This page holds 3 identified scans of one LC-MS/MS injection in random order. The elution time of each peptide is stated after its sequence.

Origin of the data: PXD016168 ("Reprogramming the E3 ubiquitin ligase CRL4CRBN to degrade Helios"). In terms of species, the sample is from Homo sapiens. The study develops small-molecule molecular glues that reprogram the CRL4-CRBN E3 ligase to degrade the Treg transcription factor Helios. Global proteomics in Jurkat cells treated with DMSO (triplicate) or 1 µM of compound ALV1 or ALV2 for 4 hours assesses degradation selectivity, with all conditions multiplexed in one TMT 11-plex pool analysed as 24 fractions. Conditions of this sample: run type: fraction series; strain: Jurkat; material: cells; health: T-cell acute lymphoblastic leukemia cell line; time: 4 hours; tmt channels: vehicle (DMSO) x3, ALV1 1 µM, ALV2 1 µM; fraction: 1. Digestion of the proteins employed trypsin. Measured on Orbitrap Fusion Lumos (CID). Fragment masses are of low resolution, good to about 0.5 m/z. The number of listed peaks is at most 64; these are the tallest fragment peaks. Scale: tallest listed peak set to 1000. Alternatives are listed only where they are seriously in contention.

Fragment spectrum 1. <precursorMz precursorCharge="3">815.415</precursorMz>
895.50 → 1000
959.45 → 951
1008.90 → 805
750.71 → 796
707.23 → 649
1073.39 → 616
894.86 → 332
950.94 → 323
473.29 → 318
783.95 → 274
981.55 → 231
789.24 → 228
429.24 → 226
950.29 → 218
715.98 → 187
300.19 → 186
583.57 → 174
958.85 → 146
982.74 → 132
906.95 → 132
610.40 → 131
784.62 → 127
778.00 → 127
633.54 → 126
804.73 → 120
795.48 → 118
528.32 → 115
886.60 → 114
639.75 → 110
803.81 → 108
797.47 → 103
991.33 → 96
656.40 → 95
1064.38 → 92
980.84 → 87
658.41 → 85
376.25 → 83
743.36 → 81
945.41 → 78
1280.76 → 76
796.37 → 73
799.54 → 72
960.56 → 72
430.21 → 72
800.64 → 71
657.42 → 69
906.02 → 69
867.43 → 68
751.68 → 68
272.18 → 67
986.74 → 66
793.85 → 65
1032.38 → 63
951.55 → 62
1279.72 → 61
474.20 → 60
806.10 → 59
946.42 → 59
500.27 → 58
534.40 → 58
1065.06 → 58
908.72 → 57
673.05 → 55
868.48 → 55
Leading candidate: LWEVQC[Carbamidomethyl]ESPTFTVAWHPK[TMT6plex] (99%)
Peak annotations: 376.25 [y1]; 473.29 [y2]; 610.40 [y3]; 867.43 [y5]; 534.40 [y7++]; 658.41 [y9++]; 707.23 [y10++]; 750.71 [y11++]; 894.86 [y13++]; 959.45 [y14++]; 639.75 [y14+++]; 1008.90 [y15++]; 1073.39 [y16++]; 715.98 [y16+++]; 778.00 [y17+++]; 300.19 [b2]; 429.24 [b3]; 528.32 [b4]; 656.40 [b5]; 945.41 [b7]; 1032.38 [b8]; 789.24 [b13++]; 986.74 [b16++]; 806.10 [y12-H2O++]; 272.18 [a2]; 500.27 [a4]; 430.21 [b3 13C]; 474.20 [y2 13C]; 946.42 [b7 13C]
RT (min): 146.6

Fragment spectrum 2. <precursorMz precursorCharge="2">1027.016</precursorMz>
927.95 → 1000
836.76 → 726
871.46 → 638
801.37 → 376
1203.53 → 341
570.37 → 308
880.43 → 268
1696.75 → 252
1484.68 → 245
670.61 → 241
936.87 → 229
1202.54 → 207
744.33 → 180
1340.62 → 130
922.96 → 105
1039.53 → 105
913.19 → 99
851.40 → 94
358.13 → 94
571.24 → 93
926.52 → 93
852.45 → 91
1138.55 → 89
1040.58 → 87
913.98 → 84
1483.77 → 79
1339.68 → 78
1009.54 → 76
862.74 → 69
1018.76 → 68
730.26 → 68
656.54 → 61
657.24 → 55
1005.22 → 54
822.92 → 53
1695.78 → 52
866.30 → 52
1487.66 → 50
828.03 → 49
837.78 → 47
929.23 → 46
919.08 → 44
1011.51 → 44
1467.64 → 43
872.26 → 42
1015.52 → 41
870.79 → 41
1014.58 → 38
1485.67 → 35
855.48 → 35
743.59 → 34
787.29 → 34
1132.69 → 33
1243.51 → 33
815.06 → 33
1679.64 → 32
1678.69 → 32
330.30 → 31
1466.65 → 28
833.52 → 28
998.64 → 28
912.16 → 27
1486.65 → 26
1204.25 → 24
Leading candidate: [TMT6plex]-QPDSPTALYHFNASLY (99%)
Peak annotations: 851.40 [y7]; 1014.58 [y8]; 1483.77 [y13]; 1695.78 [y15]; 358.13 [b1]; 570.37 [b3]; 657.24 [b4]; 855.48 [b6]; 926.52 [b7]; 1039.53 [b8]; 1202.54 [b9]; 1339.68 [b10]; 670.61 [b10++]; 744.33 [b11++]; 801.37 [b12++]; 836.76 [b13++]; 833.52 [y7-H2O]; 1466.65 [y13-NH3]; 1678.69 [y15-NH3]; 330.30 [a1]; 1011.51 [a8]; 571.24 [b3 13C]; 1040.58 [b8 13C]; 1679.64 [y15-NH3 13C]
RT (min): 145.4

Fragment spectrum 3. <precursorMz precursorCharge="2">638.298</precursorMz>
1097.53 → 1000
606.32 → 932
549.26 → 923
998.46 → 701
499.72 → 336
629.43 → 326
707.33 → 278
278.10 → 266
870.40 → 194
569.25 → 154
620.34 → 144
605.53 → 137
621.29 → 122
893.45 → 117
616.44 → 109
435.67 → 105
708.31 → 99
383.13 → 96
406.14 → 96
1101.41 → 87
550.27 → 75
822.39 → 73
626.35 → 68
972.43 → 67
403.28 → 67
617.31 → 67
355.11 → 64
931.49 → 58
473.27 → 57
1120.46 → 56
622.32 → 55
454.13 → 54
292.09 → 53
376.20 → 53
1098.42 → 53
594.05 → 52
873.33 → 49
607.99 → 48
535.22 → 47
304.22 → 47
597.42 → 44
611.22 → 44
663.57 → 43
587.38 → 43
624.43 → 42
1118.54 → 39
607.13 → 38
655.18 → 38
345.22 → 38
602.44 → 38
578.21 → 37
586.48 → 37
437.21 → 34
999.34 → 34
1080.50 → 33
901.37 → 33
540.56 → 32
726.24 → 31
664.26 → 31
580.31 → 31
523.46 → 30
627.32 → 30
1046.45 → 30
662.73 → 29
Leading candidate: [TMT6plex]-NYAEYQVC[Carbamidomethyl] (99%)
Peak annotations: 278.10 [y2]; 406.14 [y3]; 569.25 [y4]; 578.21 [b3]; 707.33 [b4]; 870.40 [b5]; 998.46 [b6]; 1097.53 [b7]; 1080.50 [b7-NH3]; 629.43 [precursor-H2O++]; 708.31 [b4 13C]; 999.34 [b6 13C]; 1098.42 [b7 13C]
RT (min): 49.3